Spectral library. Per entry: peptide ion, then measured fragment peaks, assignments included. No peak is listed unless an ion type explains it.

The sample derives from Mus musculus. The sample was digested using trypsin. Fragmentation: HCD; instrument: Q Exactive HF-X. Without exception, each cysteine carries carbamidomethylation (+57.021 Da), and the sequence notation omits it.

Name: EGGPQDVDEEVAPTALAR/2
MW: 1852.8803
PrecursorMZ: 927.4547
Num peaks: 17
101.071 300 immonium Q
175.120 334 y1
359.242 166 y3
398.171 221 internal GPQD
451.191 182 b5-H2O
566.222 492 b6-H2O
584.232 156 b6
628.376 738 y6
665.290 285 b7-H2O
699.413 720 y7
798.495 330 y8
805.906 168 y15(2+)
806.406 251 y15(2+)+i
918.445 999 prec-H2O(2+)
1056.585 250 y10
1171.601 890 y11
1270.647 363 y12
Certainty: 90%

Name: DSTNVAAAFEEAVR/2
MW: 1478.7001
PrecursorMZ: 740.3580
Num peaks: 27
102.056 141 immonium E
120.081 182 immonium F
175.119 367 y1
203.066 74 b2
214.119 64 internal AAA
274.188 187 y2
286.105 140 b3-H2O
297.156 58 internal TNV-H2O
315.167 62 internal TNV
345.224 61 y3
400.146 126 b4-H2O
402.205 65 y7-H2O(2+)
418.155 149 b4
474.271 83 y4
489.230 59 a5
499.213 61 b5-H2O
500.200 78 b5-NH3
517.225 232 b5
571.242 52 b6-NH3
603.314 96 y5
733.357 109 y6-NH3
750.378 225 y6
821.416 362 y7
892.454 536 y8
963.490 999 y9
1062.556 120 y10
1176.599 70 y11
Certainty: 99%

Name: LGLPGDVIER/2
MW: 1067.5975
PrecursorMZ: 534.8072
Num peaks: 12
102.055 209 immonium E
171.113 170 b2
175.119 431 y1
316.170 130 y5(2+)
393.212 997 y7(2+)
417.248 84 y3
516.311 145 y4
614.312 67 y5-NH3
631.348 107 y5
688.357 278 y6
785.418 999 y7
955.512 99 y9
Certainty: 99%